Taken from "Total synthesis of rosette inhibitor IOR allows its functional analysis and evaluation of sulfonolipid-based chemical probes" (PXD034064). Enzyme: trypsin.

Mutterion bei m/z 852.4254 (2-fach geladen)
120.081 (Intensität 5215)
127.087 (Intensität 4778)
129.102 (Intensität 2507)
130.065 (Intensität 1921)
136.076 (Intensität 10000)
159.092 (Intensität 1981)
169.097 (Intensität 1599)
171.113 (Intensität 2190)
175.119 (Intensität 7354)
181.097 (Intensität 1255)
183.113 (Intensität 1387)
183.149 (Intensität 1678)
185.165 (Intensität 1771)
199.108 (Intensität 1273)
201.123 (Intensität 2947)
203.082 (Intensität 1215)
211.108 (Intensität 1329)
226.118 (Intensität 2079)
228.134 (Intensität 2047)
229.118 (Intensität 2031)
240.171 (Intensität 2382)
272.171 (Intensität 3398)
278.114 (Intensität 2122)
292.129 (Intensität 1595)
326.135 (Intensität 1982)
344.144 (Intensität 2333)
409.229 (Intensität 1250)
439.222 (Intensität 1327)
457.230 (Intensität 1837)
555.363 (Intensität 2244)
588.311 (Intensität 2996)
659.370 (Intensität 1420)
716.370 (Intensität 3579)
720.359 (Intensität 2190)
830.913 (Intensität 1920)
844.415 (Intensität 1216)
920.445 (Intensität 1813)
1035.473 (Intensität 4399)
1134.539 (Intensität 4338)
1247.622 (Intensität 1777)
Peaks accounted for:
175.119 y1 +R
720.359 y7
920.445 y9 +EA
1035.473 y10 +D
1134.539 y11 +V
1247.622 y12 +L
229.118 b2 +EV
344.144 b3 +D
457.230 b4 +L
211.108 b2-H2O
326.135 b3-H2O
439.222 b4-H2O
201.123 a2
Likeliest peptide: EVDLLVDEASATSAQR
Confidence: secure, 99%
Mods: none
Chemical formula: C70H118N20O29
Bonds covered: 8 of 15
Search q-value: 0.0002
Protein match: Aminopeptidase (PTSG_02947, F2U3T3)
Residues whose order the peaks leave open: E1-V2, E8-A9, S10-Q15